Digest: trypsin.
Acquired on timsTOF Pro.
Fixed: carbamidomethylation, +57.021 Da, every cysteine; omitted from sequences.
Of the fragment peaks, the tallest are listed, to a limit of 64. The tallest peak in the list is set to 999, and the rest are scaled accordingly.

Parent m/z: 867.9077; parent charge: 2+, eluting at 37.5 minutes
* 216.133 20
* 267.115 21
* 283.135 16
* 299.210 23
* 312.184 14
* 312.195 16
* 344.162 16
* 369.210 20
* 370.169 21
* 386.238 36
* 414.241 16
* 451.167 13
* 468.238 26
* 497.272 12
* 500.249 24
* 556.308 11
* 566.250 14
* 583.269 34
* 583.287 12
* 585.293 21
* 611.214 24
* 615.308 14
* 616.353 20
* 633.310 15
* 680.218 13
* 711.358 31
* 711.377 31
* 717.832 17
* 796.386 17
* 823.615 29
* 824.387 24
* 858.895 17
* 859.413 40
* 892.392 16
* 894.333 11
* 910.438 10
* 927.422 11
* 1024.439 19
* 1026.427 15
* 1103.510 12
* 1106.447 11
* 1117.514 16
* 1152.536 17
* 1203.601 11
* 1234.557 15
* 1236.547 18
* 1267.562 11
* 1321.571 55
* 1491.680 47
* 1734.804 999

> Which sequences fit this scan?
{"SGVGISMYNDKN[+0.9840]GYTK": "high"}

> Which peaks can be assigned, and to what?
583.269 is y5; 1103.510 is y9; 1321.571 is y11 +SM; 717.832 is y12^2 +I; 1491.680 is y13 +G; 824.387 is y15^2 +GV; 1024.439 is b10; 1152.536 is b11 +K; 1267.562 is b12 +N[+0.9840]; 566.250 is y5-NH3; 892.392 is b9-NH3; 216.133 is a3; 858.895 is parent-H2O^2; 1734.804 is parent